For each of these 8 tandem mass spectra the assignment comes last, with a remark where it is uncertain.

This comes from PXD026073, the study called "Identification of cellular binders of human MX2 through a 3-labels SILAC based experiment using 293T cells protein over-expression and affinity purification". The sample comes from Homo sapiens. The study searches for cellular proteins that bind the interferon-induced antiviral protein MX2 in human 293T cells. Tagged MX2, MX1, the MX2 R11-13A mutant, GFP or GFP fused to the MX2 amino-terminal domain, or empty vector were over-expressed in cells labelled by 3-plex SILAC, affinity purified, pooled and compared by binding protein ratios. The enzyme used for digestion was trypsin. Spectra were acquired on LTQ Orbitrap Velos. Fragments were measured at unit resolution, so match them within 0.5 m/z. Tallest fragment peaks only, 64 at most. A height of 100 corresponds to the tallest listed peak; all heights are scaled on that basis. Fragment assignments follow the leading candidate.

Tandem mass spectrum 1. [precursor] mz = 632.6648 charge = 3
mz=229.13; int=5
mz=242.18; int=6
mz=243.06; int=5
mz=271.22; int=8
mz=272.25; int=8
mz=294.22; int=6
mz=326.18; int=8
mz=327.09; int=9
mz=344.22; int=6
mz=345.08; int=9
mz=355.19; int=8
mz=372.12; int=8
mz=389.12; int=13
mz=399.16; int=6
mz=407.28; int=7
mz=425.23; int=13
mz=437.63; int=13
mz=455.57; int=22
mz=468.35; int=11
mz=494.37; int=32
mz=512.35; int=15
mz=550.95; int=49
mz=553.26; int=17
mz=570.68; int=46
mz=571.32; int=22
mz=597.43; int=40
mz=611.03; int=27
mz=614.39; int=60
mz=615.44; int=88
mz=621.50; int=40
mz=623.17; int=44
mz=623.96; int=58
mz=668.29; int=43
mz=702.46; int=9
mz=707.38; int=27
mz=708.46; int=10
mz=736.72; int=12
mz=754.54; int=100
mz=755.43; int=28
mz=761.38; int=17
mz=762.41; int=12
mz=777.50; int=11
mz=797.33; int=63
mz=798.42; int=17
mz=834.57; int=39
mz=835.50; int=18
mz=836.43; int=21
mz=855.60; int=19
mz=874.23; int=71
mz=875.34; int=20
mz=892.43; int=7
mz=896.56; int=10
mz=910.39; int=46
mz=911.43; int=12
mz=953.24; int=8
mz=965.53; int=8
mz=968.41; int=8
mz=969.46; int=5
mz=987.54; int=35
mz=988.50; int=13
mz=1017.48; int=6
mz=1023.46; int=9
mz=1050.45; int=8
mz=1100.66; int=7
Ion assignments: none made
Top candidate: no reliable match

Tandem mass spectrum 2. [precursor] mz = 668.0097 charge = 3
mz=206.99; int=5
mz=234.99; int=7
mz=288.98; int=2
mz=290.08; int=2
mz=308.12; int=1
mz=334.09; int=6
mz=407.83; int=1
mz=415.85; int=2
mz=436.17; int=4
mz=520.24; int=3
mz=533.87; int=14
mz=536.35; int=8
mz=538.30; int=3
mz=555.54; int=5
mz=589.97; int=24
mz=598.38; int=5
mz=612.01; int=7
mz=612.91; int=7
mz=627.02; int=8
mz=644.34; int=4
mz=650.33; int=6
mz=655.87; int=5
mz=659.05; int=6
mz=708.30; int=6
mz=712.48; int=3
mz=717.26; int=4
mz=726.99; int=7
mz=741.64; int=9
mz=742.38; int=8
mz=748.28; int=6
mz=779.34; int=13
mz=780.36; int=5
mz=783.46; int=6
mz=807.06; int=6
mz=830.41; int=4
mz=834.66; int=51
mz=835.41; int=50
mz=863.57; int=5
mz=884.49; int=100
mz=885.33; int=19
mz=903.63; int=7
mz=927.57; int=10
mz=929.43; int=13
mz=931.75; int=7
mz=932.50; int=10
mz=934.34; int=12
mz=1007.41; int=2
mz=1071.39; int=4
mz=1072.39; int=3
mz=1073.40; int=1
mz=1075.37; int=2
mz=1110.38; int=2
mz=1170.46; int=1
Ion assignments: a_2 (206.99), b_2 (234.99), b_3 (334.09), b_4 (520.24), y_14(3+) (589.97), y_5 (708.30), b_12(2+) (712.48), y_12(2+) (741.64), y_6 (779.34), y_6 iso1 (780.36), y_13(2+) (834.66), y_14(2+) (884.49), y_8 (1007.41), b_9 (1110.38)
Top candidate: AYVWDNNK[Label:2H(4)]DLAEWLEK[Label:2H(4)]
ID confidence: firm, 99%
PTMs: a SILAC label on K8 and a SILAC label on K16; Precursor mass error: -0.5 ppm; Taxon: Homo sapiens

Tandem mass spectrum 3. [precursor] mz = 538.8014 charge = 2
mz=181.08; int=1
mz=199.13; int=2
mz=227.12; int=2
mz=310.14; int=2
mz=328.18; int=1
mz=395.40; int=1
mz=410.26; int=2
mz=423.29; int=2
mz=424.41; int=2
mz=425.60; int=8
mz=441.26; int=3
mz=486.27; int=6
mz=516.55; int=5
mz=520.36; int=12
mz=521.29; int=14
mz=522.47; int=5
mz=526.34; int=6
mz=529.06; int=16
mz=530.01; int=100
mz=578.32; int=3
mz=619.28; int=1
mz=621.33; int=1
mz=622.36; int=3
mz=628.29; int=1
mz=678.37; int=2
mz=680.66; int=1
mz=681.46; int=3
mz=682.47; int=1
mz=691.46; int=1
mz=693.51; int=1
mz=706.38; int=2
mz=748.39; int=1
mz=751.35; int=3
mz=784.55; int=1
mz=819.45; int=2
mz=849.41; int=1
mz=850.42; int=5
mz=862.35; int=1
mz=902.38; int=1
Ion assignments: y_3 (441.26), prec-H2O(2+) (530.01), y_4 (578.32), y_5 (706.38)
Top candidate: QEIQHLFR[Label:13C(6)]
ID confidence: good, 95%
PTMs: a heavy SILAC label on R8; Precursor mass error: +1.2 ppm; Taxon: Homo sapiens

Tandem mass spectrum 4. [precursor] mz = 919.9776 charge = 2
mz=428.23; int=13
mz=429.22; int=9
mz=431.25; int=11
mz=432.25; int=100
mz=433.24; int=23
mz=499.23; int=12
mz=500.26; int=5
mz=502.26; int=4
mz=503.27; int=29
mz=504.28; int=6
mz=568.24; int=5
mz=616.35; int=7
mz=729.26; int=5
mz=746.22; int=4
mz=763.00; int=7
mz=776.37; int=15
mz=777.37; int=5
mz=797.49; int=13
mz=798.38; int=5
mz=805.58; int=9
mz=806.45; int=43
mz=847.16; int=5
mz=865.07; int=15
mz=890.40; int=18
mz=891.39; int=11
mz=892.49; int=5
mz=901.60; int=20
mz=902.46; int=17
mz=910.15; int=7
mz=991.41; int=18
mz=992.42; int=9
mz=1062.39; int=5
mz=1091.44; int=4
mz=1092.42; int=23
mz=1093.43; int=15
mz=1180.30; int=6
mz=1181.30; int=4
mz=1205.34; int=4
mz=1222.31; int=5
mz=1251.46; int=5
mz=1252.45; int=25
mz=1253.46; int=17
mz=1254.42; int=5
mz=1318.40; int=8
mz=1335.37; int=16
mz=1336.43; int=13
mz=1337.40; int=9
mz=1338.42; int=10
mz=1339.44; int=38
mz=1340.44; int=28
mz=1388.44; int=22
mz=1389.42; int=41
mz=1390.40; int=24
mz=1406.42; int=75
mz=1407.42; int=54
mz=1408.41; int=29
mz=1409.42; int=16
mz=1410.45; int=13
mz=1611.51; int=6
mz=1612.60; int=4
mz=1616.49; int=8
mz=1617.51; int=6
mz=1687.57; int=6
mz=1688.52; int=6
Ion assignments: b_6-NH3 (776.37), y_7 (890.40), y_7 iso1 (891.39), b_8 (1062.39), b_9-NH3 (1205.34), b_9 (1222.31), b_10 (1335.37), b_10 iso1 (1336.43), b_11-H2O or y_11-H2O (1388.44), y_11 (1406.42), y_11 iso1 (1407.42)
Top candidate: [Delta:H(2)C(2)]-HRLC[Carbamidomethyl]SLRLC[Carbamidomethyl]LAEER
ID confidence: speculative, 35%

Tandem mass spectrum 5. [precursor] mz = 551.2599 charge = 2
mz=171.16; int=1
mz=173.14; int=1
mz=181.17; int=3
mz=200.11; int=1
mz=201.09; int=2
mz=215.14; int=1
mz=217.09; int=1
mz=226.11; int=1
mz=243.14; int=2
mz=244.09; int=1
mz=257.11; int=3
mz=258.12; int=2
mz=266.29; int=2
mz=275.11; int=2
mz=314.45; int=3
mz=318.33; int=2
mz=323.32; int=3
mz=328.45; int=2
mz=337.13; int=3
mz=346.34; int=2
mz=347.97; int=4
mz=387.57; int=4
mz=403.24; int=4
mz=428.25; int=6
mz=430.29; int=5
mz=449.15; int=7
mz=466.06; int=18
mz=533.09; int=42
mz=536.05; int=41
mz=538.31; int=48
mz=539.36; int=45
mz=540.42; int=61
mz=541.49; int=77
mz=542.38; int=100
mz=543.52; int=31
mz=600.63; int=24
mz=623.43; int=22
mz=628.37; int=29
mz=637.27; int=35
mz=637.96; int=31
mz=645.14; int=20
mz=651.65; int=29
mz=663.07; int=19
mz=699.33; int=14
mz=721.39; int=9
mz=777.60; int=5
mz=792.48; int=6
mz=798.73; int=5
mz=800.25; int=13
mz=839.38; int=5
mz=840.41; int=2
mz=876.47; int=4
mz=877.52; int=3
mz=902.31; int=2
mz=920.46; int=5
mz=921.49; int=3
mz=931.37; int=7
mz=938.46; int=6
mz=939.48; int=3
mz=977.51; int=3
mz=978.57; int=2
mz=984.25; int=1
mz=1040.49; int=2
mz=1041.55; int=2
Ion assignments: b_2 (171.16), y_1 (181.17), b_4 (403.24), y_3 (428.25), y_8(2+) (466.06), prec-H2O(2+) (542.38), y_5 (628.37), y_6 (699.33), y_7 (800.25), y_8 (931.37)
Top candidate: VAMTAEAC[Carbamidomethyl]SR[Label:13C(6)]
ID confidence: firm, 98%
PTMs: carbamidomethylation on C8 and a heavy SILAC label on R10; Precursor mass error: +0.2 ppm; Taxon: Homo sapiens

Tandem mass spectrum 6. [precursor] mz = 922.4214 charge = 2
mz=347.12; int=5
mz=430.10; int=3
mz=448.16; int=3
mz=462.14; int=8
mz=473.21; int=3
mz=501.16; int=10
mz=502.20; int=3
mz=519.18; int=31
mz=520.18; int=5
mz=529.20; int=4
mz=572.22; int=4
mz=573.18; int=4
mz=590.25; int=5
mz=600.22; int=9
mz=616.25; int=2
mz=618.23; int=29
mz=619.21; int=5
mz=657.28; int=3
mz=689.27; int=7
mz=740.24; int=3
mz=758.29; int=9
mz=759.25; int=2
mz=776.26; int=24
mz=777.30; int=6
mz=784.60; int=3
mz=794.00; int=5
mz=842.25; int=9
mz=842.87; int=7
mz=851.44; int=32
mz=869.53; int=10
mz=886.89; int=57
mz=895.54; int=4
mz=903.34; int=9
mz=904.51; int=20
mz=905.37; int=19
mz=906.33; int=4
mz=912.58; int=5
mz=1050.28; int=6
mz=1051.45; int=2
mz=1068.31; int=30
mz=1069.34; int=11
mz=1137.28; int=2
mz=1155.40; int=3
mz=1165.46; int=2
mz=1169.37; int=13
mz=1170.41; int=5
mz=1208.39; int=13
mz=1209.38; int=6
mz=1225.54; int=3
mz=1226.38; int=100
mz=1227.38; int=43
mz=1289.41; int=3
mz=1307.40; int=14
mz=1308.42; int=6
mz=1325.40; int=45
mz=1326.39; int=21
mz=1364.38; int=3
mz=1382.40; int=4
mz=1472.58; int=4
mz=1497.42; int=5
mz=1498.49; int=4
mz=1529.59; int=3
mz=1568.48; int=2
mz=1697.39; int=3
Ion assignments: y_3 (347.12), b_4-H2O (501.16), b_4 (519.18), b_4 iso1 (520.18), a_5 (590.25), b_5-H2O (600.22), b_5 (618.23), b_5 iso1 (619.21), b_6 (689.27), y_7 (895.54)
Top candidate: N[Deamidated]C[Carbamidomethyl]ENVAEMIC[Carbamidomethyl]KFLSK
ID confidence: tentative, 60%
Also possible: NC[Carbamidomethyl]EN[Deamidated]VAEMIC[Carbamidomethyl]KFLSK (tentative, 40%)
Taxon: Homo sapiens

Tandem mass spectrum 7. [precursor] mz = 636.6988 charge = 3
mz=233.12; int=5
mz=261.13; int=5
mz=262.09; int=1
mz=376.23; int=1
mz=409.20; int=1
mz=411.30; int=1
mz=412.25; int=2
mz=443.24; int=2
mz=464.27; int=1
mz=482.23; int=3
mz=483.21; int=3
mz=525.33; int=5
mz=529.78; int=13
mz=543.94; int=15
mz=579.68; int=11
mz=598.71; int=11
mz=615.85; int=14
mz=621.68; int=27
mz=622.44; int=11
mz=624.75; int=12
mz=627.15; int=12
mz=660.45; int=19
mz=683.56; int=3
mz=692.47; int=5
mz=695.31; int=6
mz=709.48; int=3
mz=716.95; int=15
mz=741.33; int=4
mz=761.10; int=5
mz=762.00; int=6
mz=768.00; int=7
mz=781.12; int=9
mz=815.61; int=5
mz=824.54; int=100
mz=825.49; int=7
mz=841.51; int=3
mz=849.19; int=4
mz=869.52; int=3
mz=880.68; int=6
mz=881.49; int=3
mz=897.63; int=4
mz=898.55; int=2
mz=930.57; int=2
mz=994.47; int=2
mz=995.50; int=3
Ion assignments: a_2 (233.12), b_2 (261.13), y_3 (412.25), y_4 (525.33), y_11(2+) (660.45), b_12-H2O(2+) (683.56), y_6 (709.48), y_12(2+) (716.95), y_13(2+) (781.12), y_14(2+) (824.54)
Top candidate: FLSQIESDR[Label:13C(6)15N(4)]LALLQVR[Label:13C(6)15N(4)]
ID confidence: firm, 99%
PTMs: a heavy SILAC label on R9 and a heavy SILAC label on R16; Precursor mass error: +0.1 ppm

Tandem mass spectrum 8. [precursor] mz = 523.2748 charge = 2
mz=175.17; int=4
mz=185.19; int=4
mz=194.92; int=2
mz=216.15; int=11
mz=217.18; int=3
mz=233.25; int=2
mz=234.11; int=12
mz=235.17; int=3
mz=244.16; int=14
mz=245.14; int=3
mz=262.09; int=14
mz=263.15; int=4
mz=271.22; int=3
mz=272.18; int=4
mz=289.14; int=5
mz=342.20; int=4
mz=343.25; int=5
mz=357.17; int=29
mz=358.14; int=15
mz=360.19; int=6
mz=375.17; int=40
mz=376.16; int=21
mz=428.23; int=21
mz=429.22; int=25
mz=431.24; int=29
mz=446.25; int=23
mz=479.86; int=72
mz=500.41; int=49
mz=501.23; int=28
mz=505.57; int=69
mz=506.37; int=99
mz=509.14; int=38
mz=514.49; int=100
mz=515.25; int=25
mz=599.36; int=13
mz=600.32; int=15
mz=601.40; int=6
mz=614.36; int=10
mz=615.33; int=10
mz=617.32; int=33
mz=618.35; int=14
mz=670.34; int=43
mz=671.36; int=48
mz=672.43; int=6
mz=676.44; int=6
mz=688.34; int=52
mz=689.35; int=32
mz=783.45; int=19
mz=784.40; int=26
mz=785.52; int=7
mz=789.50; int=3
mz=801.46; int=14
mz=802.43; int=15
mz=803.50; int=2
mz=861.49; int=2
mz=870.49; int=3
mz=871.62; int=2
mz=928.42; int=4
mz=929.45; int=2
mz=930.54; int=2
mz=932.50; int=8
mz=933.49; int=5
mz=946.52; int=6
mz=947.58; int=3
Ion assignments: none made
Top candidate: no confident match